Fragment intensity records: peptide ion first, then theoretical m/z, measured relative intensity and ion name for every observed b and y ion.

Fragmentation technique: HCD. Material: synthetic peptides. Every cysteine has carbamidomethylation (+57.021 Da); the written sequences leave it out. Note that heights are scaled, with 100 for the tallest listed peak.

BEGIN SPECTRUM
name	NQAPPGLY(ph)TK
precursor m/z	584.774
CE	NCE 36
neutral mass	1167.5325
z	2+
1. 855.401 (100) (y(7)+)
2. 243.109 (87) (b(2)+)
3. 758.348 (78) (y(6)+)
4. 314.146 (36) (b(3)+)
5. 661.296 (33) (y(5)+)
6. 428.204 (23) (y(7)++)
7. 491.190 (18) (y(3)+)
8. 147.113 (15) (y(1)+)
9. 926.438 (14) (y(8)+)
10. 379.678 (12) (y(6)++)
11. 604.274 (7) (y(4)+)
12. 248.160 (2) (y(2)+)
END SPECTRUM

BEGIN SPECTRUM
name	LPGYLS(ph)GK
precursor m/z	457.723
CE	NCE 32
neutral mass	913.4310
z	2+
1. 211.144 (100) (b(2)+)
2. 401.181 (93) (y(7)++)
3. 147.113 (71) (y(1)+)
4. 204.134 (43) (y(2)+)
5. 431.229 (25) (b(4)+)
6. 704.302 (21) (y(6)+)
7. 371.133 (15) (y(3)+)
8. 647.280 (13) (y(5)+)
END SPECTRUM

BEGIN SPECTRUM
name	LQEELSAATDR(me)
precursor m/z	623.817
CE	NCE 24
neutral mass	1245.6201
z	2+
1. 1005.485 (100) (y(9)+)
2. 242.150 (64) (b(2)+)
3. 634.315 (55) (y(6)+)
4. 747.400 (30) (y(7)+)
5. 876.442 (26) (y(8)+)
6. 547.283 (21) (y(5)+)
7. 500.235 (17) (b(4)+)
8. 371.193 (15) (b(3)+)
9. 476.246 (15) (y(4)+)
10. 567.275 (14) (y(10)++)
11. 613.319 (12) (b(5)+)
12. 405.209 (8) (y(3)+)
13. 189.135 (4) (y(1)+)
14. 700.351 (4) (b(6)+)
15. 304.162 (2) (y(2)+)
16. 503.246 (2) (y(9)++)
17. 771.388 (2) (b(7)+)
18. 842.425 (2) (b(8)+)
END SPECTRUM

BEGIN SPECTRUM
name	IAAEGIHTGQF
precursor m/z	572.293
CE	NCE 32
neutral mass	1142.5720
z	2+
1. 185.128 (100) (b(2)+)
2. 959.458 (89) (y(9)+)
3. 589.273 (64) (y(5)+)
4. 1030.495 (62) (y(10)+)
5. 759.378 (40) (y(7)+)
6. 166.086 (29) (y(1)+)
7. 888.421 (28) (y(8)+)
8. 256.166 (17) (b(3)+)
9. 978.500 (6) (b(10)+)
10. 702.357 (5) (y(6)+)
11. 442.230 (4) (b(5)+)
12. 452.214 (4) (y(4)+)
13. 692.373 (4) (b(7)+)
14. 850.442 (4) (b(9)+)
15. 385.208 (3) (b(4)+)
16. 294.145 (2) (y(2)+)
17. 793.420 (2) (b(8)+)
END SPECTRUM

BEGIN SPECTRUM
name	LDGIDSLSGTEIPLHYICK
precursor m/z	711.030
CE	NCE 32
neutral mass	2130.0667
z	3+
1. 930.487 (100) (y(7)+)
2. 286.140 (65) (b(3)+)
3. 229.118 (34) (b(2)+)
4. 583.291 (22) (y(4)+)
5. 307.143 (21) (y(2)+)
6. 709.361 (19) (y(12)++)
7. 720.350 (18) (y(5)+)
8. 1417.714 (16) (y(12)+)
9. 866.932 (15) (y(15)++)
10. 1043.571 (14) (y(8)+)
11. 1330.682 (12) (y(11)+)
12. 465.747 (11) (y(7)++)
13. 809.419 (11) (y(14)++)
14. 420.228 (10) (y(3)+)
15. 1172.613 (8) (y(9)+)
16. 147.113 (7) (y(1)+)
17. 665.845 (7) (y(11)++)
18. 765.903 (6) (y(13)++)
19. 1009.499 (6) (y(18)++)
20. 833.434 (5) (y(6)+)
21. 858.420 (5) (b(9)+)
22. 951.985 (5) (y(17)++)
23. 1273.661 (5) (y(10)+)
24. 514.251 (4) (b(5)+)
25. 522.289 (4) (y(8)++)
26. 601.283 (4) (b(6)+)
27. 360.679 (3) (y(5)++)
28. 399.224 (3) (b(4)+)
29. 637.334 (2) (y(10)++)
30. 714.367 (2) (b(7)+)
31. 801.399 (2) (b(8)+)
END SPECTRUM

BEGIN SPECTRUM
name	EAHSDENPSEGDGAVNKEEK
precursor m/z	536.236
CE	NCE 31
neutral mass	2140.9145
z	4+
1. 783.290 (100) (b(7)+)
2. 523.759 (94) (y(10)++)
3. 453.884 (84) (y(13)+++)
4. 631.797 (75) (y(12)++)
5. 680.323 (63) (y(13)++)
6. 588.281 (55) (y(11)++)
7. 437.735 (50) (y(8)++)
8. 647.336 (47) (y(5)+)
9. 669.247 (47) (b(6)+)
10. 495.249 (36) (y(9)++)
11. 540.205 (33) (b(5)+)
12. 276.155 (25) (y(2)+)
13. 746.404 (24) (y(6)+)
14. 874.463 (24) (y(8)+)
15. 147.113 (22) (y(1)+)
16. 338.146 (19) (b(3)+)
17. 1046.511 (17) (y(10)+)
18. 533.293 (12) (y(4)+)
19. 373.706 (11) (y(6)++)
20. 392.149 (11) (b(7)++)
21. 405.198 (10) (y(3)+)
22. 989.490 (9) (y(9)+)
23. 817.441 (7) (y(7)+)
24. 324.172 (6) (y(5)++)
25. 1175.554 (5) (y(11)+)
26. 1262.586 (5) (y(12)+)
END SPECTRUM